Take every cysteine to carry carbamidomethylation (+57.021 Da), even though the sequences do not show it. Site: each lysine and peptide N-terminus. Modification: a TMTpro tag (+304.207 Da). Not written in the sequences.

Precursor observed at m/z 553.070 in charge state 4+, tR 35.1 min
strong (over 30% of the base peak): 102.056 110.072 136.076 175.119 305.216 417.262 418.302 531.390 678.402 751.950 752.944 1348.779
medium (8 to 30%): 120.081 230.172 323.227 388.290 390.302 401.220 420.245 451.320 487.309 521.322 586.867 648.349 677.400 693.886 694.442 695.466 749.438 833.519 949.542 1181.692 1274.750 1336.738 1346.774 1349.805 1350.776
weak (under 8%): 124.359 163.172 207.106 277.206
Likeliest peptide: ILYESTHLDPERK, 99%
Modified residues: only the fixed ones
Calculated monoisotopic mass: 2208.2400 Da
Share of listed intensity explained: 50%
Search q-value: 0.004
From protein: Cytochrome c oxidase assembly protein COX20, mitochondrial (Cox20, Q9D7J4)
Taxon: Mus musculus
Residues the ladder does not order: S5-D9, P10-R12
Assigned peaks: 102.056 (imm. E) | 110.072 (imm. H) | 136.076 (imm. Y) | 305.216 (tag ion) | 390.302 (a1) | 417.262 (y4++) | 418.302 (b1) | 451.320 (y1) | 531.390 (b2) | 693.886 (y9++) | 694.442 (b3) | 833.519 (y4)

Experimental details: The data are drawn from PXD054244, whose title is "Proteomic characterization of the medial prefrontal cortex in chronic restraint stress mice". Species: Mus musculus. Digestion protease: trypsin. Instrument for these spectra: Orbitrap Fusion Lumos.